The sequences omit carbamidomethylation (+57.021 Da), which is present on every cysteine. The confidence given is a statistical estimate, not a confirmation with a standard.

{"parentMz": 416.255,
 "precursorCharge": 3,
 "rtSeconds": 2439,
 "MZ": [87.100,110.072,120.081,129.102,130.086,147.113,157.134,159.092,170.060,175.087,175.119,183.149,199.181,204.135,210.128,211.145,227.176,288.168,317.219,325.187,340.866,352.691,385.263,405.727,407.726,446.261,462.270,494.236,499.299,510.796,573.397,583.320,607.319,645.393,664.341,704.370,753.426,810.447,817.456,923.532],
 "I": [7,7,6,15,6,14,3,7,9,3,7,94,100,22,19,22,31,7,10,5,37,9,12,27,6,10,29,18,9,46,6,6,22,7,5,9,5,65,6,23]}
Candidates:
- ILPLGGLHEIGK	99%
Chemical formula: C58H99N15O15
Explained intensity: 76%
Ion assignments: Imm-H = 110.072; y1-H2O = 129.102; y1-NH3 = 130.086; y1 = 147.113; int LP-CO = 183.149; a2 = 199.181; y2 = 204.135; int LP = 211.145; b2 = 227.176; y3 = 317.219; int PLGG = 325.187; y10+++ = 340.866; y8++ = 405.727; y4 = 446.261; y9++ = 462.270; y10++ = 510.796; y5 = 583.320; y7 = 753.426; y8 = 810.447; y9 = 923.532

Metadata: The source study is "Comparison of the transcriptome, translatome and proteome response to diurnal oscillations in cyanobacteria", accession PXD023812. Sampled organism(s): Synechocystis sp. PCC 6803 substr. GT-I. Conditions of this sample: strain: PCC 6803 substrain GT-I; material: cells; medium: BG-11; setting: turbidostat photobioreactor, artificial day-night light regime, 7% CO2. Enzyme: trypsin. Precursors were fragmented using HCD; instrument: Q Exactive HF.